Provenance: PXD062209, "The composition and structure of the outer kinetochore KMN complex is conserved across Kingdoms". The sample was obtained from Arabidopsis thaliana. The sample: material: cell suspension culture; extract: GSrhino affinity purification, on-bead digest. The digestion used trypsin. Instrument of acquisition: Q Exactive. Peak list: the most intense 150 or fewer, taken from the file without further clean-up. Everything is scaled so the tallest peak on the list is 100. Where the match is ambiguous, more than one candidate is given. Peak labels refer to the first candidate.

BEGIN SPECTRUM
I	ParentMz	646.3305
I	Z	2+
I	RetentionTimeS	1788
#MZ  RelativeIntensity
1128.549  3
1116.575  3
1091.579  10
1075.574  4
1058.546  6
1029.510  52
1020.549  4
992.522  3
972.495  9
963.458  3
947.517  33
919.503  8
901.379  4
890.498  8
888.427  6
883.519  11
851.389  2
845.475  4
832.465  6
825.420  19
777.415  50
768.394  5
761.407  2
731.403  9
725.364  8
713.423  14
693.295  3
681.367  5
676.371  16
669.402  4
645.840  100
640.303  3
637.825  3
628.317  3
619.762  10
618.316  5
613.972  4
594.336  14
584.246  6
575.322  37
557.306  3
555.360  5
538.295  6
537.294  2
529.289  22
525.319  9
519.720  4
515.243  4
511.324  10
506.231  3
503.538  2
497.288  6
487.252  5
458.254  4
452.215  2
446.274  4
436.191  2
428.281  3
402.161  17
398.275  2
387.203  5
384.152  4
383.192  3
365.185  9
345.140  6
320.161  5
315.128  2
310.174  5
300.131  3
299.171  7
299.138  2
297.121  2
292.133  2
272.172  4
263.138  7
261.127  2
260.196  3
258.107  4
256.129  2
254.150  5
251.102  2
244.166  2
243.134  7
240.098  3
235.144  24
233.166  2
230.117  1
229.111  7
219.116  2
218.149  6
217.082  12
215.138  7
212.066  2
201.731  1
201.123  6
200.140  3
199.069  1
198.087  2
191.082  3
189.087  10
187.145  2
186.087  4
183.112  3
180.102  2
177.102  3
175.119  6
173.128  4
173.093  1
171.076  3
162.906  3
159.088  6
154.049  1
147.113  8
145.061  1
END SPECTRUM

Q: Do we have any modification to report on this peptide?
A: Yes. Modification list: oxidation on M10.

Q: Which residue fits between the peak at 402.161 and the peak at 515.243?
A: gap=113.082; residue=leucine or isoleucine (L/I); residue mass=113.084

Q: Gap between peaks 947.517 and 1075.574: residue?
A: The gap comes to 128.057. The residue that fits is glutamine (Q), residue mass 128.059.

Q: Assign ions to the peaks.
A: 147.113 is y1, 189.087 is a2, 199.069 is b2-H2O, 200.140 is y2-H2O, 201.123 is y2-NH3, 217.082 is b2, 218.149 is y2, 297.121 is internal EQG-H2O, 299.171 is internal QGI, 315.128 is internal EQG, 345.140 is b3, 365.185 is y3, 384.152 is b4-H2O, 402.161 is b4, 487.252 is a5, 511.324 is y5-CH4SO, 515.243 is b5, 529.289 is y10-H2O++, 538.295 is y10++, 575.322 is y5, 637.825 is prec-NH3++, 676.371 is y6, 713.423 is y7-CH4SO, 777.415 is y7, 883.519 is y9-CH4SO, 890.498 is y8, 947.517 is y9, 1058.546 is y10-NH3, 1075.574 is y10

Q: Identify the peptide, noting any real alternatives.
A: SEQGITTPLM(+15.99)AK - 99%

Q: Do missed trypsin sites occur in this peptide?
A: It has none.

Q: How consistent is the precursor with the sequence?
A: The theoretical value, m/z 646.3318, yields a relative error of -1.9 ppm.

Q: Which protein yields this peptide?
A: DNA-damage-repair/toleration protein 111 (DRT111, P42698), residues 236 to 247; number of other genes with the same peptide: 2.

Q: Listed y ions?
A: y1, y2, y3, y5, y6, y7, y8, y9 and y10.